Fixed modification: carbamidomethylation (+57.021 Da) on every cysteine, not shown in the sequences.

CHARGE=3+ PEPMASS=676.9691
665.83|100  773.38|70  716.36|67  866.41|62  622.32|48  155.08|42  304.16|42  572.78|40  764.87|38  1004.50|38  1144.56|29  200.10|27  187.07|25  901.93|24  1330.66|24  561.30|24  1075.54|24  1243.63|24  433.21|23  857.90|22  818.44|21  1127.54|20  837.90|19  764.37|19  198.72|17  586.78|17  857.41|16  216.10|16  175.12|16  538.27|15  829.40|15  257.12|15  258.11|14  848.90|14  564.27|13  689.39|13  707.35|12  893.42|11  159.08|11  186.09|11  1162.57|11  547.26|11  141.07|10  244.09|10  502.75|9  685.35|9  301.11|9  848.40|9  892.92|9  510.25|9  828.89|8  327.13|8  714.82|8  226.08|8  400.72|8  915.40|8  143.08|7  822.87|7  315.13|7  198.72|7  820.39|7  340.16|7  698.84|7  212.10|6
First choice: GAAGENTSVS[Phospho]AGEEKKEER
Certainty: 0.99
Chemical formula: C77H130N25O37P
Calculated mass: 2027.8797 Da
Precursor mass error: +2.8 ppm
Protein match: Testis-specific Y-encoded-like protein 5 (TSPYL5, Q86VY4)
Protein positions: 171-189
Order not fixed by the main ion series: G1-A3, E5-T7, S8-S10, G12-E13
Peak assignments:
  143.08 int. AA
  159.08 int. GE-CO
  175.12 y1
  187.07 int. GE
  200.10 b3
  216.10 int. NT
  226.08 int. EN-H2O
  244.09 int. EN
  257.12 b4
  258.11 int. AGE
  301.11 int. GEN
  304.16 y2
  400.72 y6-H2O++
  433.21 y3
  502.75 y8++
  538.27 y9++
  561.30 y4
  572.78 y10-H3PO4++
  622.32 y11-H3PO4++
  665.83 y12-H3PO4++
  689.39 y5
  714.82 y12++
  716.36 y13-H3PO4++
  773.38 y14-H3PO4++
  818.44 y6
  837.90 y15-H3PO4++
  866.41 y16-H3PO4++
  901.93 y17-H3PO4++
  915.40 y16++
  1004.50 y8
  1075.54 y9
  1144.56 y10-H3PO4
  1243.63 y11-H3PO4
  1330.66 y12-H3PO4

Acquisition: The sample comes from Homo sapiens. Recorded for this sample: strain: U2OS; material: cells; genotype: stable HA-RelA expression; treatment: etoposide; dose: 50 µM; time: 30 min; medium: DMEM with 10% FBS; extract: anti-HA RelA immunoprecipitation, TiO2 phosphopeptide enrichment. The digestion used trypsin. Run on Q Exactive HF, fragmented with HCD.